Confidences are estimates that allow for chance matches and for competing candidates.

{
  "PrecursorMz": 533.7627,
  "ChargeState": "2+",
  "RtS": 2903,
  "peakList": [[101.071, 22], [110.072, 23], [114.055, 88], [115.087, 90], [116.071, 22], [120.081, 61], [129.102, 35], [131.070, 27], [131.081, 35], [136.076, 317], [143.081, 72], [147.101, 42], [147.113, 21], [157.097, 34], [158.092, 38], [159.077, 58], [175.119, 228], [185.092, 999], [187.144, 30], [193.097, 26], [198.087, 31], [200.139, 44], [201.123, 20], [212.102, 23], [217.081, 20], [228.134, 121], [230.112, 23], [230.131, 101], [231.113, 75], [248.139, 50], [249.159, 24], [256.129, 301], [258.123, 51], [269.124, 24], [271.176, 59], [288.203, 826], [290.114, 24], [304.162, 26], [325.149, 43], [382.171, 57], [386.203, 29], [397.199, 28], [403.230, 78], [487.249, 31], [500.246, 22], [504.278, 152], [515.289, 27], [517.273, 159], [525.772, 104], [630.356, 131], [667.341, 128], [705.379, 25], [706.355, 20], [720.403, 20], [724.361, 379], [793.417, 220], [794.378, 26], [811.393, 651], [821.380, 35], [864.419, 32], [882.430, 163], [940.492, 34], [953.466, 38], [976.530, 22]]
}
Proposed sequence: [Acetyl]-AAASGYTDLR
P(correct): 99%
Chemical formula: C45H71N13O17
Mass error: +1.6 ppm
Intensity explained: 76%
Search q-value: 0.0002
Source protein: RNA demethylase ALKBH5 (ALKBH5, Q6P6C2)
Position in protein: 2-11
Interpreted peaks:
y1	175.12
y2	288.20
y3	403.23
y4	504.28
y5	667.34
y6	724.36
y7	811.39
y8	882.43
y9	953.47
b1	114.06
b2	185.09
b3	256.13
y1-NH3	158.09
y2-NH3	271.18
y3-NH3	386.20
y4-NH3	487.25
y6-H2O	706.36
y7-H2O^2+	397.20
y8-H2O	864.42
b4-H2O	325.15
b5-H2O	382.17
a2	157.10
a3	228.13
internal-AA-CO	115.09
internal-AS-CO	131.08
internal-AA	143.08
internal-AS	159.08
internal-AAS-H2O	212.10
internal-TD	217.08
internal-AAS	230.11
immonium Y	136.08

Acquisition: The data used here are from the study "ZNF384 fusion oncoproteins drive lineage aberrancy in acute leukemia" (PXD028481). Organism(s): Homo sapiens. Conditions of this sample: extract: RIME chromatin immunoprecipitation. Protease used: trypsin. Setup: Q Exactive, HCD.